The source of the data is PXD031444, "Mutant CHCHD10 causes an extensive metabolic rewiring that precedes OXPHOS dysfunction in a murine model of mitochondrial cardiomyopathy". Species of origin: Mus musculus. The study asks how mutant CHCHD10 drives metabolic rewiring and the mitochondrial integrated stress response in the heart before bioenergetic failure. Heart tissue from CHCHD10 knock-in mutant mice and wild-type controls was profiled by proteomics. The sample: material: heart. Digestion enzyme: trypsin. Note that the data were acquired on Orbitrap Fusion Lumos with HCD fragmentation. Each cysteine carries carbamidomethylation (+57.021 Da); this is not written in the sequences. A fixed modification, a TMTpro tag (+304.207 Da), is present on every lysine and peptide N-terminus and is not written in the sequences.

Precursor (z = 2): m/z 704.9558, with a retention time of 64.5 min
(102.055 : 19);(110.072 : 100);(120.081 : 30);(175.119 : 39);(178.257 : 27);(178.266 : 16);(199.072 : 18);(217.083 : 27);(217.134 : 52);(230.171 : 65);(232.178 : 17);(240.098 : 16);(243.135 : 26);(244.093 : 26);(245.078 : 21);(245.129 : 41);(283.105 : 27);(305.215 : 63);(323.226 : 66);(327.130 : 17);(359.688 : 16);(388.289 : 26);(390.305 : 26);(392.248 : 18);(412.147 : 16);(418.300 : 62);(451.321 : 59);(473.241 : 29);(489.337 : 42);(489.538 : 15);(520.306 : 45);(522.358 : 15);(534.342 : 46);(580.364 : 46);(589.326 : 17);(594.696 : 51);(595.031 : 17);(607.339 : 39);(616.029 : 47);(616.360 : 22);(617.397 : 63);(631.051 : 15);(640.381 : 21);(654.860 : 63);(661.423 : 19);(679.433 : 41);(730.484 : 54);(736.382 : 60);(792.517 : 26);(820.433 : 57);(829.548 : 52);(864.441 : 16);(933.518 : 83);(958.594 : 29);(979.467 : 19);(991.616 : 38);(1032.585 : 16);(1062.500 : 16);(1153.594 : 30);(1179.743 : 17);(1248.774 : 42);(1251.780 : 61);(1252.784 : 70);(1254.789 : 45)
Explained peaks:
m/z 617.397: b3+
m/z 305.215: cleaved tag
m/z 418.300: b1+
m/z 451.321: y1+
m/z 730.484: b4+
m/z 829.548: b5+
m/z 580.364: y2+
m/z 489.337: b2+
m/z 679.433: y3+
m/z 991.616: y6+
m/z 958.594: b6+
m/z 390.305: a1+
m/z 792.517: y4+
m/z 661.423: y3-H2O+
m/z 102.055: imm(E)
Best candidate: LAQLVEK, probability 99%
Modifications: only the fixed ones; Monoisotopic mass: 1407.8946 Da; Matched intensity: 28%; Bond coverage: 6 of 6; Order not fixed by the main ion series: none